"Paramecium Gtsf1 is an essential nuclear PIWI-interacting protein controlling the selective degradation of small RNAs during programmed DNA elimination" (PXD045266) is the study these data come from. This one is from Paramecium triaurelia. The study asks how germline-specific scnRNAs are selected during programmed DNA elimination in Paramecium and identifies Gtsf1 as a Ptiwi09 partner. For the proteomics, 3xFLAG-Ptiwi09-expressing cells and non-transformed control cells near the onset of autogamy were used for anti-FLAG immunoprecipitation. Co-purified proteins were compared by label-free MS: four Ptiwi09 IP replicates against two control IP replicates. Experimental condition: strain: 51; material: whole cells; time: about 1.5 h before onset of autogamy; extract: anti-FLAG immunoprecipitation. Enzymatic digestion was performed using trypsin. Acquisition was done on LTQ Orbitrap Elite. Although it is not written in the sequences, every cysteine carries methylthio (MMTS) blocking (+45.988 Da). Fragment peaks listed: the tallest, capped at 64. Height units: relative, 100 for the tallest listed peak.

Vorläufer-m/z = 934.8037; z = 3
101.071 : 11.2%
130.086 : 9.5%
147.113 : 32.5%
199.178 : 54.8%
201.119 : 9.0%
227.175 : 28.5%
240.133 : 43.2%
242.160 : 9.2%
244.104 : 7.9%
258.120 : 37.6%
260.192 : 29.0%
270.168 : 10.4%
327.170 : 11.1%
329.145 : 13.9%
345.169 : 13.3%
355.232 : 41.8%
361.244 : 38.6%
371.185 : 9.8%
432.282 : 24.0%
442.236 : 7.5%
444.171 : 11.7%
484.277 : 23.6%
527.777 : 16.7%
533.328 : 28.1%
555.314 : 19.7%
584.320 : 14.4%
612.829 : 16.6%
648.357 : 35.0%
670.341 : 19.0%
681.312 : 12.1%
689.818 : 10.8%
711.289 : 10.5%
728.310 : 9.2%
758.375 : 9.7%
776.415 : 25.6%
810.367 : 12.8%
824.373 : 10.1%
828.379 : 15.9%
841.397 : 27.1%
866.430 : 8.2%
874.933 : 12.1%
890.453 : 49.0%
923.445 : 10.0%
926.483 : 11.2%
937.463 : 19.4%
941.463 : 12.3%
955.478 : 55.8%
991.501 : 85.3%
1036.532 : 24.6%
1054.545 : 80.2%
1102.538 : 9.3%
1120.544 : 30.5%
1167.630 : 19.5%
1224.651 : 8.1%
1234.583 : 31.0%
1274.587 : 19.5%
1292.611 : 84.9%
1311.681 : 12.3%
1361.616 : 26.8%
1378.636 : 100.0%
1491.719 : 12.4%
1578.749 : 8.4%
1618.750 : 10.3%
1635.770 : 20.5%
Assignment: LIQEADN(+0.98)GLVLGSLSGNETNQDTATLK
Probability correct: 0.70
Competing matches: -
Measured neutral mass: 2801.389 Da
Explained peaks: 101.07 imm. Q | 130.09 y1-NH3 | 147.11 y1 | 199.18 a2 | 227.18 b2 | 260.19 y2 | 329.15 int QEA | 355.23 b3 | 361.24 y3 | 432.28 y4 | 444.17 int QEAD | 484.28 b4 | 533.33 y5 | 555.31 b5 | 648.36 y6 | 670.34 b6 | 681.31 y13-NH3++ | 689.82 y13++ | 776.42 y7 | 824.37 b8-H2O | 866.43 y17-NH3++ | 874.93 y17++ | 890.45 y8 | 937.46 b9-H2O | 955.48 b9 | 991.50 y9 | 1036.53 b10-H2O | 1054.55 b10 | 1102.54 y10-H2O | 1120.54 y10 | 1167.63 b11 | 1224.65 b12 | 1234.58 y11 | 1274.59 y12-NH3 | 1311.68 b13 | 1361.62 y13-NH3 | 1378.64 y13 | 1491.72 y14 | 1578.75 y15 | 1618.75 y16-NH3 | 1635.77 y16